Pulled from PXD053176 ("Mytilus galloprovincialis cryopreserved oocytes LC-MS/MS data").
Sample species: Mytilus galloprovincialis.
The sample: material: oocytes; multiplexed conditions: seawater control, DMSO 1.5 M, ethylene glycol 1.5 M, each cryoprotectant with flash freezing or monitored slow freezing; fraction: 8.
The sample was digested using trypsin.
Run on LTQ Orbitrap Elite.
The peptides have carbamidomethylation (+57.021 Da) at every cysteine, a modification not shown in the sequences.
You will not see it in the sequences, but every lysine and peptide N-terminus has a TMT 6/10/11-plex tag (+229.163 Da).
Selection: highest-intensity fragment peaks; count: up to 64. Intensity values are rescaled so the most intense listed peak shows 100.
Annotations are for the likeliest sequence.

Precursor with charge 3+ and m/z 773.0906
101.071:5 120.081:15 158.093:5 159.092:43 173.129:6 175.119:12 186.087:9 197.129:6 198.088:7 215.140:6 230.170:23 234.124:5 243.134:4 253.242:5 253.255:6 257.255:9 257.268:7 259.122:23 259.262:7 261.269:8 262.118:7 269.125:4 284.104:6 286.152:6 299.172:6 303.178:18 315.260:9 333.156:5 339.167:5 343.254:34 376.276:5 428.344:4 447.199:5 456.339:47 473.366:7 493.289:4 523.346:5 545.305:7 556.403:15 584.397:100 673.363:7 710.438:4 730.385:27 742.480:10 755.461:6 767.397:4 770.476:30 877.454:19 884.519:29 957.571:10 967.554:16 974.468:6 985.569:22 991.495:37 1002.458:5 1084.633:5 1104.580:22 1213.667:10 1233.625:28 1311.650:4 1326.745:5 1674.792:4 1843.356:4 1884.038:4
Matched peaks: 175.119 y1; 303.178 y2; 545.305 y4; 673.363 y5; 730.385 y6; 877.454 y7; 991.495 y8; 1104.580 y9; 1233.625 y10; 343.254 b1; 456.339 b2; 584.397 b3; 770.476 b4; 884.519 b5; 985.569 b6; 1084.633 b7; 158.093 y1-NH3; 286.152 y2-NH3; 974.468 y8-NH3; 967.554 b6-H2O; 315.260 a1; 428.344 a2; 556.403 a3; 742.480 a4; 957.571 a6; 186.087 int(GQ); 215.140 int(EI-CO); 234.124 int(NF-CO); 243.134 int(EI); 262.118 int(NF); 299.172 int(GQL); 333.156 int(FGQ); 447.199 int(NFGQ); 101.071 Q immonium; 120.081 F immonium; 159.092 W immonium; 230.170 whole tag
Match: LIQWNTVEINFGQLEQR
Reliability: 0.99
Intensity explained: 79%
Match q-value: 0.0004
From protein: Uncharacterized protein (MGAL_10B060635, A0A8B6GB76)
Species: Mytilus galloprovincialis
Neutral mass: 2316.250 Da